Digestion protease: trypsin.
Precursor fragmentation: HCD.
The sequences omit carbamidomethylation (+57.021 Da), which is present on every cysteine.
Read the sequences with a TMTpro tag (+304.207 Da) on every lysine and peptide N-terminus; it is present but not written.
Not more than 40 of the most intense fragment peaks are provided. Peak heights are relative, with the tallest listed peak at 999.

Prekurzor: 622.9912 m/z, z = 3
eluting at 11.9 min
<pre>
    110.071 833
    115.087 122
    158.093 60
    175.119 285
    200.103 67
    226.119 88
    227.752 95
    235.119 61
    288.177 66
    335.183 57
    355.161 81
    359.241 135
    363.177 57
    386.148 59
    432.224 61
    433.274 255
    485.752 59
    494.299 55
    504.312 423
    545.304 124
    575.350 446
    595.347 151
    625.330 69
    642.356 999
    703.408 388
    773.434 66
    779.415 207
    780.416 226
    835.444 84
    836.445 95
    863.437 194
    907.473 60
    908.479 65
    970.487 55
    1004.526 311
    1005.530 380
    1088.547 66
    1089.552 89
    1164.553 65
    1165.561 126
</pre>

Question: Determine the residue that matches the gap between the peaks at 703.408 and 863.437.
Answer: Spacing 160.029 -> cysteine (C) with carbamidomethylation, residue mass 160.031.

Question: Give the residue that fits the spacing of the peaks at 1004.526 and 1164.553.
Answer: With a residue mass of 160.031, cysteine (C) with carbamidomethylation matches the gap of 160.027.

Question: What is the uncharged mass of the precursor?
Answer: Result 1865.952 Da; calc: (m/z − 1.00728) × 3.

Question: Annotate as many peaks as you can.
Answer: 175.119 y1 | 359.241 y3 | 545.304 y5 | 642.356 y6 | 779.415 y7 | 907.473 y8 | 1004.526 y9 | 1164.553 y10 | 433.274 b1 | 504.312 b2 | 575.350 b3 | 703.408 b4 | 863.437 b5 | 1088.547 b7 | 158.093 y1-NH3 | 625.330 y6-NH3 | 835.444 a5 | 200.103 internal-AQ | 226.119 internal-PQ | 235.119 internal-HP | 355.161 internal-PGEA | 363.177 internal-PQH | 386.148 internal-QCP | 110.071 imm H | 908.479 y8 13C | 1005.530 y9 13C | 1089.552 b7 13C

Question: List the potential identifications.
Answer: QAAQCPQHPGEALR, 99%